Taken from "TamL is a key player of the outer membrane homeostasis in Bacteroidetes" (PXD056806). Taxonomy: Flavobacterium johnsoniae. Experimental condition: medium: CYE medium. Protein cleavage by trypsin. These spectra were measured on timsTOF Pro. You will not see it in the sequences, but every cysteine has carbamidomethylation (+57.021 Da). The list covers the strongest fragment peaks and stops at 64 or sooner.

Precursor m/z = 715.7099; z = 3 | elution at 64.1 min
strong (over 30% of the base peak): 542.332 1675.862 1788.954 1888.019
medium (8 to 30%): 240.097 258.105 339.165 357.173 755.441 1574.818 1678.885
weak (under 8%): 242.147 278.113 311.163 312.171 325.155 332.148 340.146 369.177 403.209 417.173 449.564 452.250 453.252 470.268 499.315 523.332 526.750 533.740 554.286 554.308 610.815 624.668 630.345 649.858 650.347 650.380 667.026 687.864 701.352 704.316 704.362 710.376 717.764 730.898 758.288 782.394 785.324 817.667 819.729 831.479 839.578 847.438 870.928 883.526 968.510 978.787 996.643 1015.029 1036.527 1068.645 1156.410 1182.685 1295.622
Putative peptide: EQVITNYDDALKNVPGIQK (confidence 99%)
Modified residues: none; Elemental formula: C94H153N25O32; Monoisotopic mass: 2144.1113 Da; Matched intensity: 68%; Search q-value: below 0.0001; Organism: Flavobacterium johnsoniae; Residues the ladder does not order: E1-Q2, Y7-D8, D9-L11, N13-V14, P15-K19
Peak identities: 1675.862 = y15+, 1888.019 = y17+, 1788.954 = y16+, 542.332 = y5+, 1574.818 = y14+, 339.165 = b3-H2O+, 755.441 = y7+, 357.173 = b3+, 240.097 = b2-H2O+, 258.105 = b2+, 470.268 = b4+, 452.250 = b4-H2O+, 730.898 = y13++, 278.113 = internal NY, 883.526 = y8+, 870.928 = b16-NH3++, 554.286 = b5-NH3+, 1182.685 = y11+, 340.146 = b3-NH3+